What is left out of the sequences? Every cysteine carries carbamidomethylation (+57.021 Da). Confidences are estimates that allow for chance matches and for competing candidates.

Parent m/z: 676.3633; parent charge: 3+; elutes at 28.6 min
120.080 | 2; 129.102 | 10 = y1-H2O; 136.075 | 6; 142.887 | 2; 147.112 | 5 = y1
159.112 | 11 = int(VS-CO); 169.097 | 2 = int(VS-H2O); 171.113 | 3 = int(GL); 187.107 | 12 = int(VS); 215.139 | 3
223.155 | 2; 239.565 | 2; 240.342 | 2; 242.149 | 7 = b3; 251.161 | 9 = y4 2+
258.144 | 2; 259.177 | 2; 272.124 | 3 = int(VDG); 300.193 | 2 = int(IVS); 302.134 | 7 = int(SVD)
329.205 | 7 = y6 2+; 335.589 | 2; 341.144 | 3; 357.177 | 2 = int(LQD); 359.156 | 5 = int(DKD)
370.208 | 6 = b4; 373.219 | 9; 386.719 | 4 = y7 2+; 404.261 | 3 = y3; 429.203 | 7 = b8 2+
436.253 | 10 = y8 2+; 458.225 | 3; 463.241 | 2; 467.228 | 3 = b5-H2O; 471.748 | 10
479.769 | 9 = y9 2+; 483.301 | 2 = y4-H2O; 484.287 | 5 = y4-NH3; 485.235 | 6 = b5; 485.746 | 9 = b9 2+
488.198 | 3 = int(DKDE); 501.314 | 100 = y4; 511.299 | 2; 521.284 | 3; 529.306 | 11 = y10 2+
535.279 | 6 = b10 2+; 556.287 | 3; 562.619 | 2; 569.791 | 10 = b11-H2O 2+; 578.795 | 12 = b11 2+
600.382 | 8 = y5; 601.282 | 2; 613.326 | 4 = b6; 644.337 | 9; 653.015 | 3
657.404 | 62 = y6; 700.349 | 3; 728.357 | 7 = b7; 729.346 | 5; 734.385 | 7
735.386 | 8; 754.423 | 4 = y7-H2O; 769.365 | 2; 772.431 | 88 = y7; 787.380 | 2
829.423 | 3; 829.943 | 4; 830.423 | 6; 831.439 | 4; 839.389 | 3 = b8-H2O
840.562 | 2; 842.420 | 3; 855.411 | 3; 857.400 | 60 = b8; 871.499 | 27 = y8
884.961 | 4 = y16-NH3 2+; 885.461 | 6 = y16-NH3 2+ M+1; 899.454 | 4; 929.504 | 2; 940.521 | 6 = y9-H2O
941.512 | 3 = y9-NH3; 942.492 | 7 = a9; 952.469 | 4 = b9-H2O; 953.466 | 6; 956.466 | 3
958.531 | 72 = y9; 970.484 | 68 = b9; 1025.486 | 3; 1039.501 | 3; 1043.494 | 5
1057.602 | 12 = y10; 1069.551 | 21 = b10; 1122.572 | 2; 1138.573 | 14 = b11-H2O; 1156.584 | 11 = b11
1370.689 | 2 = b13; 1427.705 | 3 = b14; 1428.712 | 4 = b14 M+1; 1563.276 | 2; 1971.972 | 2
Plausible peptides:
* AGLQDKDEIVSVDGVPTRK: near certain
PTMs: none; Monoisotopic mass: 2026.0695 Da; Precursor mass error: -0.7 ppm; Matched intensity: 83%; Protein: Peptidase (CTM62_09230, A0A2D3L8Z5)

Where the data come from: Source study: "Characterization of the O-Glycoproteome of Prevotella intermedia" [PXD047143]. The specimen is from Prevotella intermedia ATCC 25611 = DSM 20706. The sample: strain: ATCC 25611. The proteins had been digested by trypsin. Measured on Orbitrap Fusion Lumos.